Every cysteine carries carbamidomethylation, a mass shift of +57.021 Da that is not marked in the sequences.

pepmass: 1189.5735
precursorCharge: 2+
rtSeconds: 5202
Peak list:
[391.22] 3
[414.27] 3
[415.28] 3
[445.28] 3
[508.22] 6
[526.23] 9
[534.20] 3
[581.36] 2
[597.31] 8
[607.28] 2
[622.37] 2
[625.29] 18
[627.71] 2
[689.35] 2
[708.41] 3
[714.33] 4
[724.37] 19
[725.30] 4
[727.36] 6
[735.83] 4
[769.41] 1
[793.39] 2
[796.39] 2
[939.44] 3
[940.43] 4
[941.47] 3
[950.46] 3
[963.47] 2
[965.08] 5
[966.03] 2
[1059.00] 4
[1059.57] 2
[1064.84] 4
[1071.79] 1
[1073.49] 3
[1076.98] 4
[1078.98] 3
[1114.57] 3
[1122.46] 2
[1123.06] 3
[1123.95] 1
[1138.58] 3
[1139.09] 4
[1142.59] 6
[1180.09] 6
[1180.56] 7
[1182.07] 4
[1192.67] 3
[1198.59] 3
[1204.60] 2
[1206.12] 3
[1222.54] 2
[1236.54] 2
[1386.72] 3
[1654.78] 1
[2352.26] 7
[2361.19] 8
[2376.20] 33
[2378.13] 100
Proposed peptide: FNTYVVSFDYPSSYSSVFLR
ID confidence: 90%
Monoisotopic mass: 2377.1267 Da; Mass error: +2.4 ppm; Intensity explained: 53%; Species: Escherichia coli; Precursor neutral mass: 2377.132 Da; Order not fixed by the main ion series: F1-N2, T3-Y4, S7-D9, P11-Y14, S15-R20
Peak assignments: b_4-H2O (508.22); b_4 (526.23); a_5 (597.31); b_5-H2O (607.28); b_5 (625.29); y_6 (708.41); b_6 (724.37); b_7-H2O (793.39); y_8-NH3 (941.47); y_18^2+ (1059.00); b_9 (1073.49); y_10 (1142.59); precursor-H2O^2+ (1180.56); b_10 (1236.54); y_14 (1654.78); precursor (2378.13)

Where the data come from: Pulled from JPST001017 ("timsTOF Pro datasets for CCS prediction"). Sampled organism(s): Escherichia coli. Recorded for this sample: run type: fraction series; extract: tryptic digest, SCX StageTip fractionation; fraction: SCX fraction 2. The enzyme used for digestion was trypsin. Data were collected on timsTOF Pro.